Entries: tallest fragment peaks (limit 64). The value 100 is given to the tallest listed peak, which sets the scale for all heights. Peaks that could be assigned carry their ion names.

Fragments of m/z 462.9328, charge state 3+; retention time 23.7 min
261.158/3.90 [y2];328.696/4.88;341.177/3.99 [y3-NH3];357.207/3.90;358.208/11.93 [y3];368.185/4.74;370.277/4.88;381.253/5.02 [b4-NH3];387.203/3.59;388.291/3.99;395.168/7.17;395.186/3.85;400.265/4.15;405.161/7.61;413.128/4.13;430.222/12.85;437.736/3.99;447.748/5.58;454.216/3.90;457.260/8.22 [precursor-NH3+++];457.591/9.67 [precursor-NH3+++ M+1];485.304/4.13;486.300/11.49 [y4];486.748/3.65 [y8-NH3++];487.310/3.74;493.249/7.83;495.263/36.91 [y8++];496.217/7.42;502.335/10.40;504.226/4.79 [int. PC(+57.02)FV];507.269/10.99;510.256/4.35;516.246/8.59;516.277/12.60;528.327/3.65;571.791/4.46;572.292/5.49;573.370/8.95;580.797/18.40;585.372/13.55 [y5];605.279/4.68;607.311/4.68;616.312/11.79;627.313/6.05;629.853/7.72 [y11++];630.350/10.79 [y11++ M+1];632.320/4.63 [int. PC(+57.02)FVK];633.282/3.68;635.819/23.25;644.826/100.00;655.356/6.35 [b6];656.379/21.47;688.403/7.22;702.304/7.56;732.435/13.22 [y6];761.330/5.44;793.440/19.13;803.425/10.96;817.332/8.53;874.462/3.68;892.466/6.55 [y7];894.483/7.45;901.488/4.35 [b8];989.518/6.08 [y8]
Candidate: KVGLPC(+57.02)FVKPNK, probability 99%
Modified residues: carbamidomethylation on C6 | Formula: C64H107N17O15S | Backbone bonds with an ion: 8 of 11 | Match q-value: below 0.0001 | Source protein: D-alanine--D-alanine ligase (ddl, A0A444VTY9) | Residues: 160-171 | Precursor neutral mass: 1385.777 Da | Order not shown by the fragments: V2-L4, N11-K12

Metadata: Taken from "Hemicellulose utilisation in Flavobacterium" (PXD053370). The sample was taken from Flavobacterium sp. F52. Conditions of this sample: material: whole cells; medium: minimal A medium with glucose. Protease: trypsin. Spectra were acquired on Orbitrap Fusion.